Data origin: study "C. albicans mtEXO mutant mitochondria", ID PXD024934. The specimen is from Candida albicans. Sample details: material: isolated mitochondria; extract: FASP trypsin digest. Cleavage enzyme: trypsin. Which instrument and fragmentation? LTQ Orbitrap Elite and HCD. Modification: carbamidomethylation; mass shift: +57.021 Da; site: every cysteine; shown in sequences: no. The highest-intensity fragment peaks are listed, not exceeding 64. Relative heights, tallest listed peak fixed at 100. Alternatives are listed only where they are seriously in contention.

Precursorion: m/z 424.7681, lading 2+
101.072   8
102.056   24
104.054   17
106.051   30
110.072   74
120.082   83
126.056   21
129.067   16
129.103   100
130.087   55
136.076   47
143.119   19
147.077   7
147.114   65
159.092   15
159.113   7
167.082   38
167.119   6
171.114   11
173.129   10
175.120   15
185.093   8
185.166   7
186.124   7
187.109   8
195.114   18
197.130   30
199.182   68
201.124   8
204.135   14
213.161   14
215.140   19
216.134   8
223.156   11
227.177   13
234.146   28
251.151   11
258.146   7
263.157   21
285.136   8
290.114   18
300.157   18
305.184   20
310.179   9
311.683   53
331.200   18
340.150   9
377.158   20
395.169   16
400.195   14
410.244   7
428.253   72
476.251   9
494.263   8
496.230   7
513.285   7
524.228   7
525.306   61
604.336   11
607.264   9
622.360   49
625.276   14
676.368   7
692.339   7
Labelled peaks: y1 +K at 147.114 | y2 +S at 234.146 | y3 +P at 331.200 | y4 +P at 428.253 | y5 +P at 525.306 | y5^2 at 263.157 | y6 +P at 622.360 | y6^2 at 311.683 | b2 +II at 227.177 | y1-H2O at 129.103 | y1-NH3 at 130.087 | y2-H2O at 216.134 | y4-H2O at 410.244 | a2 at 199.182 | internal PPPPS at 476.251
Matches: {"IIPPPPSK": "99%"}
Explained intensity: 43%
Backbone bonds with an ion: 6 of 7
Protein: Sorting nexin 1 (CAALFM_C406650WA, Q5A1F2)
Protein positions: 336-343